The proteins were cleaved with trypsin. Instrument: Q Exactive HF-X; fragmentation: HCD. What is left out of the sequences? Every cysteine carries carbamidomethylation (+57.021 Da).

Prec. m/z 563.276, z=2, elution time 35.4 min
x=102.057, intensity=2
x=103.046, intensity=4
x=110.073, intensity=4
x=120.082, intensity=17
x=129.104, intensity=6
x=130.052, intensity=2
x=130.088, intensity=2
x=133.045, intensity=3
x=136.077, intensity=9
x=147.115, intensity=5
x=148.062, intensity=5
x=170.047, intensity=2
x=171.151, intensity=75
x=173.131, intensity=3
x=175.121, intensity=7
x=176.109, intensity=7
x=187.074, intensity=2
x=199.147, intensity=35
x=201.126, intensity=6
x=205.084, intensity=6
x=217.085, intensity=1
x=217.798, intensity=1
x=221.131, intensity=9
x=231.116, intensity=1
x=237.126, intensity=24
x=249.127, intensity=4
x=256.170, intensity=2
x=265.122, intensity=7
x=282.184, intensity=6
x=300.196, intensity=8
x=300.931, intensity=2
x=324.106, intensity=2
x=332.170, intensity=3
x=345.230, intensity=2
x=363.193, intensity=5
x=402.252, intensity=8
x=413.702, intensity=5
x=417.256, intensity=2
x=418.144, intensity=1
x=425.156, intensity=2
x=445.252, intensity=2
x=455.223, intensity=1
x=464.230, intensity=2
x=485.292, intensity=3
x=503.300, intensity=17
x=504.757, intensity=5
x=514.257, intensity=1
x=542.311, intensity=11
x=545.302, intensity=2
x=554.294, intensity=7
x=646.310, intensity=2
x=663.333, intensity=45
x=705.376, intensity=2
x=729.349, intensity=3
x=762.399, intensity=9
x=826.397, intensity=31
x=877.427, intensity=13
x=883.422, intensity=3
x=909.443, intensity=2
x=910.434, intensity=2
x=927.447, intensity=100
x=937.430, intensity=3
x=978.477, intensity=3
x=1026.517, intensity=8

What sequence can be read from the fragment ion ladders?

The precursor ion at m/z 563.276 carries charge 2+, so its neutral mass is 1124.537 Da.

y ladder from the C-terminus, baseline water + proton = 19.018:
y1 175.121: +156.103 = R
y(n) 485.292: +310.171 = an unassigned stretch
y(n) 542.311: +57.019 = G
y(n) 705.376: +163.065 = Y
y(n) 762.399: +57.023 = G
y(n) 877.427: +115.028 = D
y(n) 978.477: +101.050 = T
The whole peptide (MH+) lies 147.07 above the last y ion, matching F

The steps fix FTDGYG[gap 310.171]R, where a mass stands for residues that they leave open.

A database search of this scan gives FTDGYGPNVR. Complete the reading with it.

Gap 310.171 -> PNV (310.164)
Its calculated mass is 1124.525 Da, and the precursor gives 1124.537.

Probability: 0.99
Labelled peaks: {"120.082": "imm(F)", "136.077": "imm(Y)", "175.121": "y1", "221.131": "a2", "231.116": "b2-18", "249.127": "b2", "485.292": "y4", "542.311": "y5", "705.376": "y6", "762.399": "y7", "877.427": "y8", "978.477": "y9"}